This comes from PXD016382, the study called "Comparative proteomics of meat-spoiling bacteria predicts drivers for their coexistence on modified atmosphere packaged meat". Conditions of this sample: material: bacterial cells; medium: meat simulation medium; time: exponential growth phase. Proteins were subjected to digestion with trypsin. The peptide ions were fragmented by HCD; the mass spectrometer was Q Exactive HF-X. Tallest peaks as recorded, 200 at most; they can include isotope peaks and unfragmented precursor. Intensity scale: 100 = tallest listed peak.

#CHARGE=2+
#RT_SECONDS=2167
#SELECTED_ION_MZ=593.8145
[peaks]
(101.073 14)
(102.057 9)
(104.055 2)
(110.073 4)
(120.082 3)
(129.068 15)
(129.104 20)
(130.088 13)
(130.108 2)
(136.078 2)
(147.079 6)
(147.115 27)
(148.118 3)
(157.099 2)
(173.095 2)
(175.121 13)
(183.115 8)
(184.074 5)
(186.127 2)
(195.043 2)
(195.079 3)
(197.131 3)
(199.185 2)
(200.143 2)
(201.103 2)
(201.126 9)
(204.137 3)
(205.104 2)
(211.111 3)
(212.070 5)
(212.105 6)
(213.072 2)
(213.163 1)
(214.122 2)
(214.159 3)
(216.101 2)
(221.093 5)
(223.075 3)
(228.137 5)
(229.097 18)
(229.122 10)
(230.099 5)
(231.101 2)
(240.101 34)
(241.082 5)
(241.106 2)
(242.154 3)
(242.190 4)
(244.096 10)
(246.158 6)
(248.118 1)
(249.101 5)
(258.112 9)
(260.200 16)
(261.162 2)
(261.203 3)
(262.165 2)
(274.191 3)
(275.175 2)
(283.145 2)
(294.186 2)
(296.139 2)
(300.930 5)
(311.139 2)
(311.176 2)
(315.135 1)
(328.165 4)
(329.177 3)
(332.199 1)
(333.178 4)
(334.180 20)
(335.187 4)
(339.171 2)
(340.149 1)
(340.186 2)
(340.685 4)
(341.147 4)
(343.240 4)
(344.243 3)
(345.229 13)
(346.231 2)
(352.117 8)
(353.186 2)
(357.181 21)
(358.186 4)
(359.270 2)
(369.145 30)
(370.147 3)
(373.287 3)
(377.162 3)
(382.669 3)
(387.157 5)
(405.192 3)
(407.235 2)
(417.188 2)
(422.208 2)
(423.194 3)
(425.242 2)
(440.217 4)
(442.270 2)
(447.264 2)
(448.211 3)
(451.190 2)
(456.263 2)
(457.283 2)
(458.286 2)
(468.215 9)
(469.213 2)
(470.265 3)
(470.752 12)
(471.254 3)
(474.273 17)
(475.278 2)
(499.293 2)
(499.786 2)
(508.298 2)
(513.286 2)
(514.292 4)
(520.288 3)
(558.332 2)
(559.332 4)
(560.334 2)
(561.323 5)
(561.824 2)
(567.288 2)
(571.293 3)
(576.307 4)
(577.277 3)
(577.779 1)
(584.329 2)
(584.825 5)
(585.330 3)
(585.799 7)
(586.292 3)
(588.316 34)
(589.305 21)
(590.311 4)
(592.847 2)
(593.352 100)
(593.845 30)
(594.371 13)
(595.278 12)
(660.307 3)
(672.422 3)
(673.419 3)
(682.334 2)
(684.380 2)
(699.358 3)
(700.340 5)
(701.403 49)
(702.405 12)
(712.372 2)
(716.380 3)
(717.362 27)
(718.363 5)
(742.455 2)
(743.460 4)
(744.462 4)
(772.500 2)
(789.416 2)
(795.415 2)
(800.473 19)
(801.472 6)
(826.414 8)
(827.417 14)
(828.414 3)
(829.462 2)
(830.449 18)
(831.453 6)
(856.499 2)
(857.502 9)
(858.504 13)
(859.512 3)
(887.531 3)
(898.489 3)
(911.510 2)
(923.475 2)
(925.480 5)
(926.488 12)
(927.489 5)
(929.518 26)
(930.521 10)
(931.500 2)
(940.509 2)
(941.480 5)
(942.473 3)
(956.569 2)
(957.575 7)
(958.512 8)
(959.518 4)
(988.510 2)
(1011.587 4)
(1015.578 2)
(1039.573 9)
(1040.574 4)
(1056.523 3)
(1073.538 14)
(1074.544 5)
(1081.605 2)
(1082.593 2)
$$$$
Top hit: EQEVLNEAVR
Confidence: very strong
Lower-ranked matches: nothing close
Modifications: none | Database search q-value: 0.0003 | Residues whose order the peaks leave open: E1-Q2
Fragment matches:
101.07 → immonium Q
102.06 → a1
175.12 → y1
240.10 → b2-H2O
241.08 → b2-NH3
241.11 → b2-H2O isotope
258.11 → b2
274.19 → y2
315.14 → internal-NEA
339.17 → internal-QEV-H2O
345.23 → y3
346.23 → y3 isotope
357.18 → internal-QEV
358.19 → internal-QEV isotope
369.15 → b3-H2O
370.15 → b3-H2O isotope
387.16 → b3
456.26 → y4-H2O
468.22 → b4-H2O
470.27 → internal-QEVL
474.27 → y4
475.28 → y4 isotope
520.29 → y9-H2O++
571.29 → y5-NH3
588.32 → y5
684.38 → y6-NH3
701.40 → y6
702.41 → y6 isotope
800.47 → y7
801.47 → y7 isotope
911.51 → y8-H2O
929.52 → y8
930.52 → y8 isotope
1039.57 → y9-H2O
1040.57 → y9-H2O isotope
Probably mixed in: NNVNALTNPVK [z=2] - y1 147.12, b2 229.10, b3 328.17, y3 343.24, y4 457.28, y5 558.33, y7 742.46, y8 856.50